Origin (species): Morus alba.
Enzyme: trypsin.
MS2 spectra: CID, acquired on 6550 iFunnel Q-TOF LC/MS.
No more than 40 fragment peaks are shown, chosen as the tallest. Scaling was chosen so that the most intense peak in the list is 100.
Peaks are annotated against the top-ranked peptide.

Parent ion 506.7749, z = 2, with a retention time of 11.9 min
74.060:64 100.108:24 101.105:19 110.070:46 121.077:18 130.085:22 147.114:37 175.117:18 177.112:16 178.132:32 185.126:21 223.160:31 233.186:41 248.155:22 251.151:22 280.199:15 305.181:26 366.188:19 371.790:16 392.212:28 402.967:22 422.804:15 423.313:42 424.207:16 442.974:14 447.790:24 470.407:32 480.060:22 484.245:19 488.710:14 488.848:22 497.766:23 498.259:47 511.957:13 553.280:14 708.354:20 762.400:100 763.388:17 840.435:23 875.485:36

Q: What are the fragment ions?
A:
74.06 imm. T
110.07 imm. H
130.09 y1-NH3
147.11 y1
223.16 a2
251.15 b2
305.18 y3
392.21 y4
497.77 p-H2O++
498.26 p-NH3++
708.35 b6
762.40 y7
875.49 y8

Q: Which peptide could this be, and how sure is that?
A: HIQELSGTK (confidence 98%)

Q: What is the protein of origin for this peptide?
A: phosphopyruvate hydratase (L484_004312, W9SEQ1, Morus notabilis), residues 194 to 202.

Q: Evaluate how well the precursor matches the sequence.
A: By calculation the m/z is 506.7747, which means an error of +0.3 ppm.

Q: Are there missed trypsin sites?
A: No, none.

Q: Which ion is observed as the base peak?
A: m/z 762.400 is assigned as y7, that is, the last 7 residues (QELSGTK), charge 1+.